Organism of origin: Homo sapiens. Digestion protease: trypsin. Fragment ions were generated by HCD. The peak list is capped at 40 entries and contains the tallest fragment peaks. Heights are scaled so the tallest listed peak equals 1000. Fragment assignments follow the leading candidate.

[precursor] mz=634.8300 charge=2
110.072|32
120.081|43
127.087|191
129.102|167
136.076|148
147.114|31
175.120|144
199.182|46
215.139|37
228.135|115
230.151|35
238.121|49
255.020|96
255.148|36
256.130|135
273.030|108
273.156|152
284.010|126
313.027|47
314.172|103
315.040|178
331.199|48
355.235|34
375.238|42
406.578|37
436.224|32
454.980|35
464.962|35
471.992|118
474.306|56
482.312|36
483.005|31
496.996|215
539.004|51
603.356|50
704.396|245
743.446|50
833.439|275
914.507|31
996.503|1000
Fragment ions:
- y1 +R, 175.120
- y3 +SL, 375.238
- y4 +V, 474.306
- y5 +E, 603.356
- y6 +T, 704.396
- y7 +E, 833.439
- y8 +Y, 996.503
- b2 +(+43.01)-TK, 273.156
- b3 +Y, 436.224
- b2-H2O, 255.148
- b2-NH3, 256.130
- immonium Y, 136.076
Leading candidate: (+43.01)-TKYETEVSLR
Confidence: confident
PTMs: carbamylation on the N-terminus
Elemental formula: C54H89N15O20
Precursor mass error: +3.6 ppm
Explained intensity: 52%
Cleavages seen: 7 of 9
Protein match: Keratin, type I cuticular Ha5 (KRT35, Q92764)
Protein's organism: Homo sapiens
Observed mass: 1267.645 Da